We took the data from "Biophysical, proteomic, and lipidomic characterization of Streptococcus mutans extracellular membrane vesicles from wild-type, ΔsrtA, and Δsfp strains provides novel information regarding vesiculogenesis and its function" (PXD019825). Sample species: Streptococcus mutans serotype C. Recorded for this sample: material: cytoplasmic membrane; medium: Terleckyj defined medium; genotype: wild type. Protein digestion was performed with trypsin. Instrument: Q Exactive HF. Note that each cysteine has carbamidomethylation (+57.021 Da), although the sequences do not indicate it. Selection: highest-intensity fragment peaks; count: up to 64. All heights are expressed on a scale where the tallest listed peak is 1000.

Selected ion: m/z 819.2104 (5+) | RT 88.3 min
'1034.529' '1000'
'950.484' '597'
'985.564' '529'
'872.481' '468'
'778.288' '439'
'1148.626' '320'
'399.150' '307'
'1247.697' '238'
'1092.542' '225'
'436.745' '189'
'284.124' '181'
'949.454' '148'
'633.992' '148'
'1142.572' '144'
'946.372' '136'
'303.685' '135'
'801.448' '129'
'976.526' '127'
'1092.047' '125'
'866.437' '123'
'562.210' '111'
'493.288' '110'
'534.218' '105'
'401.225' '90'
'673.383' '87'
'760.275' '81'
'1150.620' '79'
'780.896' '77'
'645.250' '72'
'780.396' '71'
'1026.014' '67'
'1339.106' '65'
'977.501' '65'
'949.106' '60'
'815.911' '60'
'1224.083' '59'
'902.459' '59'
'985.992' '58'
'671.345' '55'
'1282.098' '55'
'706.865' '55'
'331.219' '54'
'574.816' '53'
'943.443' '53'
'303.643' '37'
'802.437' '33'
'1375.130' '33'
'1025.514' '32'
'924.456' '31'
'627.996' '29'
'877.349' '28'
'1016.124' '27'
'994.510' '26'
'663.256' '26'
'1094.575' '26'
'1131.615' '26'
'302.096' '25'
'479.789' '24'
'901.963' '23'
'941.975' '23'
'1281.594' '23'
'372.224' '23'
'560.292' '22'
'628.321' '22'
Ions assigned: 331.219 is y2 | 976.526 is y8 | 671.345 is y11++ | 706.865 is y12++ | 780.396 is y13++ | 815.911 is y14++ | 866.437 is y15++ | 901.963 is y16++ | 950.484 is y17++ | 633.992 is y17+++ | 985.992 is y18++ | 1034.529 is y19++ | 1092.047 is y20++ | 1142.572 is y21++ | 1224.083 is y22++ | 1281.594 is y23++ | 1339.106 is y24++ | 949.106 is y26+++ | 372.224 is b4 | 673.383 is b7 | 801.448 is b8 | 401.225 is b8++ | 872.481 is b9 | 436.745 is b9++ | 985.564 is b10 | 493.288 is b10++ | 1148.626 is b11 | 574.816 is b11++ | 1247.697 is b12 | 941.975 is y17-NH3++ | 977.501 is y18-NH3++ | 1025.514 is y19-H2O++ | 1026.014 is y19-NH3++ | 1131.615 is b11-NH3 | 284.124 is internal PAD | 302.096 is internal ADD | 399.150 is internal PADD | 562.210 is internal PADDY | 663.256 is internal PADDYT | 780.896 is y13++ isotope | 1092.542 is y20++ isotope | 1282.098 is y23++ isotope
Candidate: KGSVTSIQAIYVPADDYTDPAPATAFAHLDSTTNLERR
Probability: 99%
Precursor mass error: -1.9 ppm; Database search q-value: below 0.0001; From protein: ATP synthase subunit beta (atpD, P95789); Species: Streptococcus mutans